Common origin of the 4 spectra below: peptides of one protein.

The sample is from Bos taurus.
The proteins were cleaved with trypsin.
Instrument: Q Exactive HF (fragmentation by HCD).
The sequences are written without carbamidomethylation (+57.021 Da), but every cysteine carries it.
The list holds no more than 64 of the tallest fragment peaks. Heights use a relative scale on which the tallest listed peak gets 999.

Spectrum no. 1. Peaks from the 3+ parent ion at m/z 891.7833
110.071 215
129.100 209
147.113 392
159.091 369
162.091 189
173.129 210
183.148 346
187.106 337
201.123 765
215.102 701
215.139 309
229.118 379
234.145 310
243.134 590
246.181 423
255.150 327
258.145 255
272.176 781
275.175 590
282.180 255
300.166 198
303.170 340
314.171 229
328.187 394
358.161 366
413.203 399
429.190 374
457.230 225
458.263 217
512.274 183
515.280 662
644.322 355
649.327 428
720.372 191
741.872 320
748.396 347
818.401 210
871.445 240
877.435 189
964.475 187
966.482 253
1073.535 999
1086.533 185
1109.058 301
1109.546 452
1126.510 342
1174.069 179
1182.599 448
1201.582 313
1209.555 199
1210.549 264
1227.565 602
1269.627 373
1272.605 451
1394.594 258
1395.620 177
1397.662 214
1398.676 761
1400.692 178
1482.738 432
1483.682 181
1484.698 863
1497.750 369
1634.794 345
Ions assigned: 1073.535 -> y20++ | 1398.676 -> y13 | 215.102 -> b2 | 515.280 -> y5 | 1182.599 -> y11 | 649.327 -> internal-PSLDVH | 246.181 -> y2 | 413.203 -> internal-PSLD | 328.187 -> b3 | 147.113 -> y1 | 1269.627 -> y12 | 1497.750 -> y14 | 358.161 -> internal-DLE | 644.322 -> y6 | 1634.794 -> y15 | 187.106 -> a2 | 1109.058 -> y21++ | 258.145 -> y5++ | 871.445 -> y8 | 314.171 -> internal-LEA | 457.230 -> b4 | 458.263 -> y4 | 110.071 -> H immonium | 512.274 -> internal-PSLDV
Top candidate: VDLEAPSLDVHVESPDVNIEGPDVK
Probability: 0.99

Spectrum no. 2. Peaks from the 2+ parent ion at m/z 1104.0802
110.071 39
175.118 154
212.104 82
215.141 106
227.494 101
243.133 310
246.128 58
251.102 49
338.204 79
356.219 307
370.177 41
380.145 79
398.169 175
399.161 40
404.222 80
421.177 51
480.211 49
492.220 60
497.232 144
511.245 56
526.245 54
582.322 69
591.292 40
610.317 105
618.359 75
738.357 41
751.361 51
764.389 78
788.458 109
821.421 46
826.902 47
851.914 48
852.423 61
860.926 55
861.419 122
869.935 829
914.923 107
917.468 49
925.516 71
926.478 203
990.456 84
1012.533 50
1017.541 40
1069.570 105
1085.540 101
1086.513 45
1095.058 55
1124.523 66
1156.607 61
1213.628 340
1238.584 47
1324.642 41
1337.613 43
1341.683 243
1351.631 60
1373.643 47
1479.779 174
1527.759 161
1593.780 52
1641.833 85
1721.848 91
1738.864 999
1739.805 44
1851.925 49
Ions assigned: 1738.864 -> y16 | 869.935 -> y16++ | 1213.628 -> y12 | 243.133 -> b2 | 356.219 -> b3 | 1341.683 -> y13 | 926.478 -> y17++ | 1527.759 -> y14 | 175.118 -> y1 | 861.419 -> y16-NH3++ | 788.458 -> y7 | 215.141 -> a2 | 1069.570 -> y10 | 1721.848 -> y16-NH3 | 1641.833 -> y15 | 212.104 -> internal-PN | 404.222 -> y3 | 338.204 -> b3-H2O | 764.389 -> y14++ | 618.359 -> y5 | 925.516 -> y8 | 1156.607 -> y11 | 860.926 -> y16-H2O++ | 1095.058 -> p-H2O++ | 917.468 -> y17-H2O++ | 1851.925 -> y17 | 821.421 -> y15++ | 1324.642 -> y13-NH3 | 110.071 -> H immonium
Top candidate: ELLLPNWQGSGSHGLTITQR
Probability: 0.99

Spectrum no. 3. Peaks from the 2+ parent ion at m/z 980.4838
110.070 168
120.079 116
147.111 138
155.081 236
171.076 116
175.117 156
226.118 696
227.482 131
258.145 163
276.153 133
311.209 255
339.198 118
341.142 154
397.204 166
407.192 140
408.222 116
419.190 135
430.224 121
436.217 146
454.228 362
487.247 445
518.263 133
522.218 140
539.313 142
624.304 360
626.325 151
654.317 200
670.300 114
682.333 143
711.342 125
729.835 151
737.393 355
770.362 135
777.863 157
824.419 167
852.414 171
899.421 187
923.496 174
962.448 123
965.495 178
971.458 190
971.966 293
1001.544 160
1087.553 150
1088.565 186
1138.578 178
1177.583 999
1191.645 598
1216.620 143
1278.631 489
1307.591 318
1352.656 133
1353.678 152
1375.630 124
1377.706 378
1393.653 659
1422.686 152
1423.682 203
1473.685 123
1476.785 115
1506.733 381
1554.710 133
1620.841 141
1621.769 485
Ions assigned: 1177.583 -> y11 | 226.118 -> b3 | 1393.653 -> y13 | 1278.631 -> y12 | 1621.769 -> y15 | 487.247 -> y5 | 1506.733 -> y14 | 454.228 -> b5 | 624.304 -> y6 | 737.393 -> y7 | 971.966 -> p-NH3++ | 155.081 -> b2 | 971.458 -> p-H2O++ | 965.495 -> y9 | 852.414 -> y8 | 110.070 -> H immonium | 397.204 -> internal-PALD | 341.142 -> internal-GPEG | 436.217 -> b5-H2O | 682.333 -> b7 | 147.111 -> y1 | 1375.630 -> y13-H2O | 1473.685 -> b14 | 430.224 -> y4 | 339.198 -> b4
Top candidate: GPALDIDTPDIDIHGPEGK
Probability: 0.98

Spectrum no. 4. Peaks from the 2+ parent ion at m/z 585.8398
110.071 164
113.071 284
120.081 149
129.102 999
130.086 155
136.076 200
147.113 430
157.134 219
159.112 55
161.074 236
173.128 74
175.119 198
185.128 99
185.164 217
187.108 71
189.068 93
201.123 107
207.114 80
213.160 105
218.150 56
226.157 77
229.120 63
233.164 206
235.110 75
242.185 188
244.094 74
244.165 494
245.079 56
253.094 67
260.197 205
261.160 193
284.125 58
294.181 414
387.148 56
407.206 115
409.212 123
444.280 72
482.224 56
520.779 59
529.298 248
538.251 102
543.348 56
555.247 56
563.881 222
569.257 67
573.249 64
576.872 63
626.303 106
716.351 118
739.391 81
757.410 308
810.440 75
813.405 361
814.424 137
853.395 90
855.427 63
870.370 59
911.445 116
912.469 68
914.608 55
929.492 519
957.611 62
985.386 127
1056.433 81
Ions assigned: 129.102 -> y1-H2O | 929.492 -> y9 | 244.165 -> y2 | 147.113 -> y1 | 529.298 -> y10++ | 242.185 -> b2 | 130.086 -> y1-NH3 | 814.424 -> b8 | 444.280 -> y4 | 912.469 -> y9-NH3 | 520.779 -> y10-NH3++ | 543.348 -> y5 | 387.148 -> internal-GDVD
Top candidate: LKGDVDVSLPK
Probability: 0.99

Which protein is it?
AHNAK nucleoprotein (AHNAK, A0A3Q1NE82).